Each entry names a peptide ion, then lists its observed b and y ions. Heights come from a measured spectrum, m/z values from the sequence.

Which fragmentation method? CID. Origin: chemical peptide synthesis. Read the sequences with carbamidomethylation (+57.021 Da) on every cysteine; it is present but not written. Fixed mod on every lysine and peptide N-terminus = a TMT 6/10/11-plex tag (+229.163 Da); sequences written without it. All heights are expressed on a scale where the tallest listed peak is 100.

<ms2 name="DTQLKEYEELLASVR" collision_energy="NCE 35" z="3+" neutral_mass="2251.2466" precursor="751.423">
<mass>273.174 274.187 345.197 361.219 432.257 446.245 522.826 540.290 545.341 574.303 587.348 658.425 668.879 687.387 733.401 783.440 787.467 797.922 839.982 854.464 904.012 911.006 916.510 946.524 954.536 990.041 1039.575 1044.645 1079.573 1208.616</mass>
<h>3 2 19 4 9 5 24 1 10 14 78 27 41 10 37 8 25 100 20 78 4 56 15 44 64 8 22 2 26 13</h>
<annotation>"y5++" "y2" "b1" "y3" "y4" "b2" "b5++" "y9++" "y5" "b3" "b6++" "y6" "b7++" "b4" "b8++" "y11++" "y7" "b9++" "y12++" "b10++" "y13++" "b11++" "y8" "b12++" "y14++" "b13++" "b14++" "b5" "y9" "y10"</annotation>
</ms2>

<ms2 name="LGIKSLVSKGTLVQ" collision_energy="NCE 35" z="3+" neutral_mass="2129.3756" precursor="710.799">
<mass>343.254 400.276 435.812 479.328 513.360 535.871 585.405 628.921 807.550 809.519 836.060 866.061 874.556 886.584 894.572 943.126 961.588 992.661 1060.656 1169.802 1260.772</mass>
<h>3 1 6 9 3 19 26 100 6 6 1 6 1 10 14 13 10 10 4 1 1</h>
<annotation>"b1" "b2" "b4++" "b5++" "b3" "b6++" "b7++" "b8++" "b9++" "y11++" "b10++" "y12++" "y6" "b11++" "y13++" "b12++" "y7" "b13++" "y8" "b7" "y10"</annotation>
</ms2>